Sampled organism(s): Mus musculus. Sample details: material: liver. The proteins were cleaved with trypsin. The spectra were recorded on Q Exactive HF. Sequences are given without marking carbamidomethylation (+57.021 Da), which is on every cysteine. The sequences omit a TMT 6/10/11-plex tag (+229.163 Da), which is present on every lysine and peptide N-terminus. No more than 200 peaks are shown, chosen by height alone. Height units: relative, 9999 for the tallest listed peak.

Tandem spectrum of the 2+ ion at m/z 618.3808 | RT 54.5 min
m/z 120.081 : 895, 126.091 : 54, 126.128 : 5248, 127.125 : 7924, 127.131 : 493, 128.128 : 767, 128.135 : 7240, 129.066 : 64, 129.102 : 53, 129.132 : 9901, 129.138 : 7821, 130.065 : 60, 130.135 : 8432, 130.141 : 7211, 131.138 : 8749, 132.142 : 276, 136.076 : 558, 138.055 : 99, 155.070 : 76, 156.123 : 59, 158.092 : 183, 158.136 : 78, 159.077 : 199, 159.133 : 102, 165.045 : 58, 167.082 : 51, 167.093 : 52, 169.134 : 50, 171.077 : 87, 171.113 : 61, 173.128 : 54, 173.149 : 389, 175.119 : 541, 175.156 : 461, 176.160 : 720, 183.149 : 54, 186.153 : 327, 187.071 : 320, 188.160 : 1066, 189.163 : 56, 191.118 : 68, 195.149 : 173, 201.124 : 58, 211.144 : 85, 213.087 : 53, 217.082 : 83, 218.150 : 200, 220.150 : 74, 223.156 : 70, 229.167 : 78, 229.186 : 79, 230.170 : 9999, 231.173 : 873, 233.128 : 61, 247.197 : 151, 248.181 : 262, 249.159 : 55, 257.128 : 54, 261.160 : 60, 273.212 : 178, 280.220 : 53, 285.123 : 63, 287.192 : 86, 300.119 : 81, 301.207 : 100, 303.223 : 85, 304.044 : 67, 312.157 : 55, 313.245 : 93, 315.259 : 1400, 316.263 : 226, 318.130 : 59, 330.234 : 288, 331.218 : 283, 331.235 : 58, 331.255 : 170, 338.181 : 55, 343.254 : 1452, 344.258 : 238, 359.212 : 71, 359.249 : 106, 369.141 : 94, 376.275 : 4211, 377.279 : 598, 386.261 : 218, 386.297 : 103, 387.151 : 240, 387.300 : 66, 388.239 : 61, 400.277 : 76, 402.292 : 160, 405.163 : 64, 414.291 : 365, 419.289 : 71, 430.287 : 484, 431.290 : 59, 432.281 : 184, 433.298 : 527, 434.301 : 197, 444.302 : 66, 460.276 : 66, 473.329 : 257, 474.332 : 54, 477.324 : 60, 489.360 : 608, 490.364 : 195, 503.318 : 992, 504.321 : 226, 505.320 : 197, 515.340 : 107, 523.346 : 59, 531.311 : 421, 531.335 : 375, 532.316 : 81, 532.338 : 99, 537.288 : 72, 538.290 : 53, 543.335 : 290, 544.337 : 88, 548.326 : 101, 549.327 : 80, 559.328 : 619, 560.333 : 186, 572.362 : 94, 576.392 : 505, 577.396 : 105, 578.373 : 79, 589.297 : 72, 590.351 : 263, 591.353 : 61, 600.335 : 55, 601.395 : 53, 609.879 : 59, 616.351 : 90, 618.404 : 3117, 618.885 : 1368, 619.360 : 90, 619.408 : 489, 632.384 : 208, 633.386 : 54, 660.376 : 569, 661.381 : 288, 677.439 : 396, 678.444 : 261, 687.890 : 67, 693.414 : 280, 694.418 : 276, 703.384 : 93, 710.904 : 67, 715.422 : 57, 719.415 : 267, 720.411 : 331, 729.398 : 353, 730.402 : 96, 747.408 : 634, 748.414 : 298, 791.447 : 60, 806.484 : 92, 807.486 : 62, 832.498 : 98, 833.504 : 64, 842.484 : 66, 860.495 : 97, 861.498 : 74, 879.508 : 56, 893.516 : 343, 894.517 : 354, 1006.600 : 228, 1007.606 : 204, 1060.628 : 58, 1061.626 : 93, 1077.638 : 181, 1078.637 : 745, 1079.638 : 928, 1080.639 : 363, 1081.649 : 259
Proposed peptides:
1. LSETSIK	0.90
PTMs: only the fixed ones; Formula: C49[13C]8H100N10[15N]2O17; Calculated mass: 1234.7538 Da; Mass error: -5.5 ppm; Cleavages seen: 6 of 6; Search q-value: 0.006; Protein match: LIM domain and actin-binding protein 1 (Lima1, Q9ERG0); Protein positions: 262-268; Protein's organism: Mus musculus; Precursor neutral mass: 1234.747 Da
Interpreted peaks:
reporter ion: 126.128
reporter ion: 127.125
reporter ion: 127.131
reporter ion: 128.128
reporter ion: 128.135
reporter ion: 129.132
reporter ion: 129.138
reporter ion: 130.135
reporter ion: 130.141
reporter ion: 131.138
reporter ion isotope: 132.142
whole tag: 230.170
whole tag isotope: 231.173
internal-SET-H2O: 300.119
a1: 315.259
a1 isotope: 316.263
internal-SET: 318.130
b1: 343.254
b1 isotope: 344.258
y1-NH3: 359.249
y1: 376.275
y1 isotope: 377.279
a2: 402.292
internal-SETS: 405.163
b2: 430.287
b2 isotope: 431.290
y2: 489.360
y2 isotope: 490.364
a3: 531.335
a3 isotope: 532.338
b3: 559.328
b3 isotope: 560.333
y3: 576.392
y3 isotope: 577.396
a4: 632.384
a4 isotope: 633.386
b4: 660.376
b4 isotope: 661.381
y4: 677.439
y4 isotope: 678.444
a5: 719.415
b5-H2O: 729.398
b5-H2O isotope: 730.402
b5: 747.408
b5 isotope: 748.414
y5: 806.484
y5 isotope: 807.486
a6: 832.498
a6 isotope: 833.504
b6-H2O: 842.484
b6: 860.495
b6 isotope: 861.498
y6: 893.516
y6 isotope: 894.517